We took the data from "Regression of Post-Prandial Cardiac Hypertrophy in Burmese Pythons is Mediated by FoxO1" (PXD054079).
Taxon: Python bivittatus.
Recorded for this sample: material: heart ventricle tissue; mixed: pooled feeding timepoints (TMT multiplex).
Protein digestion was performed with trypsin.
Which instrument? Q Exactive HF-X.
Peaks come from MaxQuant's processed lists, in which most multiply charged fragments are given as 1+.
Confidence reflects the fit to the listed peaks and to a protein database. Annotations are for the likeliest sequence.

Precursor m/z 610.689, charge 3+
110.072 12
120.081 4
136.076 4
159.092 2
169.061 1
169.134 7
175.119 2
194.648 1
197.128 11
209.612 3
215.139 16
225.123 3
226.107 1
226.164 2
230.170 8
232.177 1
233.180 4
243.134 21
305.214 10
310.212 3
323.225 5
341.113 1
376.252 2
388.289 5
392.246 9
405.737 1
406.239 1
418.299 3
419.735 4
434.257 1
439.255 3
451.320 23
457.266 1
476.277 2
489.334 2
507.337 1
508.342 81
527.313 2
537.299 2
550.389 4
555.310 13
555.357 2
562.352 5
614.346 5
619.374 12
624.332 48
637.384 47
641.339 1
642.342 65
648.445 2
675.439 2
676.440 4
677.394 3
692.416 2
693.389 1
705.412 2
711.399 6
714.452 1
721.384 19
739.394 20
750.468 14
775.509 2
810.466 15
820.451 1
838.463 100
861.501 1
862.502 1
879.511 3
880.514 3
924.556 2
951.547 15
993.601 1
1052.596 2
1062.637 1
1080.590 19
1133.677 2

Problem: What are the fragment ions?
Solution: [(838.463, "b_5"), (508.342, "y_2"), (642.342, "b_3"), (624.332, "b_3-H2O"), (637.384, "y_3"), (451.320, "y_1"), (243.134, "internal LE"), (739.394, "b_4"), (721.384, "b_4-H2O"), (1080.590, "b_7"), (215.139, "internal LE-CO"), (951.547, "b_6"), (810.466, "a_5"), (750.468, "y_4"), (555.310, "b_2"), (619.374, "y_3-H2O"), (197.128, "internal PV"), (305.214, "cleaved tag"), (392.246, "b_1"), (169.134, "internal PV-CO"), (711.399, "y_10-NH3++"), (614.346, "a_3"), (136.076, "Imm-Y"), (225.123, "internal LE-H2O"), (439.255, "internal PVLE"), (879.511, "y_5"), (310.212, "internal PVL"), (226.164, "y_1++"), (537.299, "b_2-H2O"), (527.313, "a_2"), (1052.596, "a_7"), (820.451, "b_5-H2O"), (861.501, "y_5-H2O")]

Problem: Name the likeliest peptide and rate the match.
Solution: [TMTpro]-SYSPVLELEGK[TMTpro]
Match confidence: very strong, 99%